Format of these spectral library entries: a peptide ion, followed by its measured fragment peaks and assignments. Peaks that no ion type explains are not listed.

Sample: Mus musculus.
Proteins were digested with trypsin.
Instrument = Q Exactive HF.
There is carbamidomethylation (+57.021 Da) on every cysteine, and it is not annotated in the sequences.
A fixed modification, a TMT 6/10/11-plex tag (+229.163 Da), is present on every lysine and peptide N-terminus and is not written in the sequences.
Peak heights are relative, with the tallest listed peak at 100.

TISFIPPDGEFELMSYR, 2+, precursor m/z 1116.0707
120.08 29 F immonium
136.08 9 Y immonium
175.12 24 y1
213.09 6 int PD
230.17 82 intact tag
277.12 10 int EF
303.22 22 a1
310.14 6 int PPD
331.22 61 b1
399.15 9 int PDGE
416.31 15 a2
425.21 7 y3
444.30 39 b2
496.20 17 int PPDGE
503.34 10 a3
513.32 26 b3-H2O
531.33 100 b3
556.25 6 y4
643.27 7 int PPDGEF
650.41 49 a4
660.39 35 b4-H2O
669.34 18 y5
678.40 79 b4
763.49 14 a5
791.49 28 b5
945.44 11 y7
1131.52 50 y9
1246.54 6 y10
1440.65 24 y12
1441.65 28 y12+i
Chance of being right: 99%

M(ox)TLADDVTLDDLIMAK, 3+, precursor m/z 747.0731
183.11 11 int VT-H2O
187.14 34 int TL-CO
201.12 14 int VT
215.14 24 int TL
229.12 13 int LD
230.17 67 intact tag
231.06 9 int DD
298.14 9 int DVT-H2O
302.10 9 int ADD
316.15 4 int DVT
330.17 11 int TLD
344.15 18 int LDD
376.28 92 y1
377.21 6 b1
445.19 11 int TLDD
447.31 81 y2
478.25 12 b2
527.34 11 b3-CH4SO
578.35 100 y3
591.34 26 b3
598.38 9 b4-CH4SO
662.38 22 b4
691.44 39 y4
713.40 17 b5-CH4SO
777.40 18 b5
828.43 59 b6-CH4SO
892.43 92 b6
927.50 17 b7-CH4SO
991.50 28 b7
1028.55 8 b8-CH4SO
1074.54 23 b8-H2O
1092.54 13 b8
1371.68 9 b11-CH4SO
Chance of being right: 99%